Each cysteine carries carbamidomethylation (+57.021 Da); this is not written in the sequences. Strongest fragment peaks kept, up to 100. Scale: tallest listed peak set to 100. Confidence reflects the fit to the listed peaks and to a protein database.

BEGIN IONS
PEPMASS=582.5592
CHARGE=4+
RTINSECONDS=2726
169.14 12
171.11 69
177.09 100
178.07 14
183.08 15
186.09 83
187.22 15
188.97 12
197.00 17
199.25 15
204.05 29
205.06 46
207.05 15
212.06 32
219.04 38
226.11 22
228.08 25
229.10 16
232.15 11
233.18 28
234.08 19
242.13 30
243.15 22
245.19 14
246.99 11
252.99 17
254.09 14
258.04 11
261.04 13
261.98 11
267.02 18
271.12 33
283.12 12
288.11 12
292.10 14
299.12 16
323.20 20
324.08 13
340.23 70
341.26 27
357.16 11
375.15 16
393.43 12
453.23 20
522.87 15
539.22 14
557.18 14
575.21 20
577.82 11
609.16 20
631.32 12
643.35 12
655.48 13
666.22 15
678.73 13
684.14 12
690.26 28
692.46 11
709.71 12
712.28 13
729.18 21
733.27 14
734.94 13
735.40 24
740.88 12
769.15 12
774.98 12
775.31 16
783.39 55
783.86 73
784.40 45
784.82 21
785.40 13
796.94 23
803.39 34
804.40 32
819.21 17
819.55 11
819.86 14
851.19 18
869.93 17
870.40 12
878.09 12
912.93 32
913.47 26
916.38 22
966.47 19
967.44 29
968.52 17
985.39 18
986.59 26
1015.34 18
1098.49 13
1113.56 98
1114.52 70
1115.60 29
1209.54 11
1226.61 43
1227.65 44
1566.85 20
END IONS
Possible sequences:
* GAGLGFSTAPNKIFYIDRNASK | confident
Modifications: none
Formula: C105H163N29O31
Calculated mass: 2326.2070 Da
Bonds covered: 14 of 21
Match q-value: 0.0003
Organism: Homo sapiens
Observed mass: 2326.208 Da
Annotated peaks:
186.09	b3
234.08	y2
271.12	a4
288.11	y3-NH3 or y5 2+
299.12	b4
575.21	y5
690.26	y6
734.94	y12 2+
783.86	y13 2+
803.39	y7
819.86	b16 2+
869.93	y15 2+
912.93	y16 2+
966.47	y8
986.59	y17 2+
1015.34	y18 2+
1113.56	y9
1114.52	y9 M+1
1209.54	y10-NH3
1226.61	y10

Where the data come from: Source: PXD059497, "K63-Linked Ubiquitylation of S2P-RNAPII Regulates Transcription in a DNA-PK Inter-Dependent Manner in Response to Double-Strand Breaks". Organism(s): Homo sapiens. Experimental condition: strain: U2OS; material: cell lysate immunoprecipitate; treatment: neocarzinostatin; time: 2 h; antibody: control IgG; extract: immunoprecipitation, on-bead digestion. Proteolytic enzyme: trypsin. The spectra come from Orbitrap Fusion Lumos, and fragmentation was by HCD. The fragment scans are low resolution (about ±0.5 m/z).